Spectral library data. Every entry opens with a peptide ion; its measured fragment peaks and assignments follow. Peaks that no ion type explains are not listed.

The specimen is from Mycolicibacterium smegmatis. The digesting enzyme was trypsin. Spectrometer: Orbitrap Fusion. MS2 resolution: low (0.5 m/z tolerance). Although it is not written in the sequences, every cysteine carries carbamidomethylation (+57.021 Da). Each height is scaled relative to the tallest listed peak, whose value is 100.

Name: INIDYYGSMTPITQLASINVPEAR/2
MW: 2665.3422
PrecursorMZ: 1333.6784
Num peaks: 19
136.16 27 imm(Y)
175.16 28 y1
200.12 18 a2
211.18 20 b2-NH3
228.15 63 b2
246.14 43 y2
341.26 24 b3
456.19 21 b4
472.25 100 y4
571.31 23 y5
591.27 12 a5
601.34 17 b5-H2O
685.39 44 y6
782.33 13 b6
798.44 11 y7
885.41 23 y8
956.55 21 y9
1040.50 16 b9-NH3
1298.70 11 y12
How sure: 99%